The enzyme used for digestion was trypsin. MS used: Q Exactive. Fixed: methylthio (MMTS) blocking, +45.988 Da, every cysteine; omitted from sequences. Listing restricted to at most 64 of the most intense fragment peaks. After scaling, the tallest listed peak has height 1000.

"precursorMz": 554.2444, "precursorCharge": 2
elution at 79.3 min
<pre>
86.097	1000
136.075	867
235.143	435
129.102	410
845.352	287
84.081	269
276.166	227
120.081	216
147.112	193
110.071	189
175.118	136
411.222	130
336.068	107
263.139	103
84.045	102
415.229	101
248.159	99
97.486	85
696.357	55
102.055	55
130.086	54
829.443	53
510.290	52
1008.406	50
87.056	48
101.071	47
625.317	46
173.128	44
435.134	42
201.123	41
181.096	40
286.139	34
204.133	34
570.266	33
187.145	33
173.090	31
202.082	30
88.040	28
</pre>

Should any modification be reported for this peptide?
Modifications to report: none.

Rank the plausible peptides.
VYCADVYTK, very high, 99%

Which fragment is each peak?
147.11: y1 +K | 248.16: y2 +T | 411.22: y3 +Y | 510.29: y4 +V | 625.32: y5 +D | 696.36: y6 +A | 845.35: y7 +C | 1008.41: y8 +Y | 263.14: b2 +VY | 129.10: y1-H2O | 130.09: y1-NH3 | 235.14: a2 | 286.14: int(ADV) | 336.07: int(CAD) | 435.13: int(CADV) | 84.08: imm K-NH3 | 88.04: imm D | 136.08: imm Y

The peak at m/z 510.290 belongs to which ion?
For m/z 510.290, the assignment is y4: the last 4 residues (VYTK), charge 1+.